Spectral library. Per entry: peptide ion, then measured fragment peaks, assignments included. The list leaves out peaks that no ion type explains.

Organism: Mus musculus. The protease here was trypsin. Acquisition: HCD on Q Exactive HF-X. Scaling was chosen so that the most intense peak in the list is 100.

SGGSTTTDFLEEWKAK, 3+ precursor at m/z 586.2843
    [129.102, 100%] <y1-H2O>
    [130.086, 39%] <y1-NH3>
    [145.061, 92%] <b2>
    [147.113, 46%] <y1>
    [200.139, 45%] <y2-H2O>
    [201.122, 23%] <y2-NH3>
    [202.082, 40%] <b3>
    [218.151, 31%] <y2>
    [346.243, 28%] <y3>
    [532.327, 37%] <y4>
    [633.824, 20%] <y10++>
    [661.367, 38%] <y5>
    [684.345, 34%] <y11++>
    [734.864, 21%] <y12++>
    [790.411, 81%] <y6>
    [806.895, 23%] <y14++>
    [903.485, 66%] <y7>
    [1050.564, 33%] <y8>
    [1165.588, 37%] <y9>
    [1266.638, 40%] <y10>
Chance of being right: 99%

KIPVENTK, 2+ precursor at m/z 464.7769
    [70.066, 5%] <imm(P)>
    [84.081, 24%] <imm(K-NH3)>
    [86.097, 6%] <imm(L/I)>
    [129.103, 100%] <y1-H2O>
    [130.087, 6%] <y1-NH3>
    [147.113, 9%] <y1>
    [224.176, 5%] <b2-H2O>
    [242.187, 5%] <b2>
    [344.187, 15%] <y6++>
    [362.206, 5%] <y3>
    [491.247, 5%] <y4>
    [687.371, 27%] <y6>
Chance of being right: 95%